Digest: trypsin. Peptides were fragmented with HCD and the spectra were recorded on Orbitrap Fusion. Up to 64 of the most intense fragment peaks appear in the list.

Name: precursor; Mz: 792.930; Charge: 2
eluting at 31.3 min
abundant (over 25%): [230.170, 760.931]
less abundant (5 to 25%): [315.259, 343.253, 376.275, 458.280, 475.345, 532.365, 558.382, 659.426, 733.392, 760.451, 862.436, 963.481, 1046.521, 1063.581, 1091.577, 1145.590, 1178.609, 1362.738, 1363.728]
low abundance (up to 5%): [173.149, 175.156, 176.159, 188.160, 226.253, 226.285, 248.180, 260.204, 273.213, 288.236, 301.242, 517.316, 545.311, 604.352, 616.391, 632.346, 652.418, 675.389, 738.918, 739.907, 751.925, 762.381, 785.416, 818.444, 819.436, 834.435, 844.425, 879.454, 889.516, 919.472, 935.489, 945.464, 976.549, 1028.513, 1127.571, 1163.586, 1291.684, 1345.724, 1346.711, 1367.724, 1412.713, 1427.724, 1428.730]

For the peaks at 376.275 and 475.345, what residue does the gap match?
The spacing of 99.070 matches valine (V), whose residue mass is 99.068.

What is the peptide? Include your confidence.
(+229.16)-LDSSETTM(+15.99)VK(+229.16)
Certainty: high

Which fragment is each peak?
y1: 376.275
y2: 475.345
y8: 1127.571
b1: 343.253
b2: 458.280
b3: 545.311
b4: 632.346
b6: 862.436
b7: 963.481
y3-CH4SO: 558.382
y4-CH4SO: 659.426
y6-CH4SO: 889.516
y7-CH4SO: 976.549
y8-CH4SO: 1063.581
y9-CH4SO: 1178.609
b6-H2O: 844.425
b7-H2O: 945.464
b8-CH4SO: 1046.521
b9-CH4SO: 1145.590
a1: 315.259
a3: 517.316
a4: 604.352
a6: 834.435
a7: 935.489
parent-CH4SO(2+): 760.931
intact tag: 230.170

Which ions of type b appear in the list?
b1, b2, b3, b4, b6 and b7.

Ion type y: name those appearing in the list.
y1, y2 and y8.

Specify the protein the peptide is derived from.
SUMO-activating enzyme subunit 1 (SAE1, Q9UBE0), residues 199 to 208.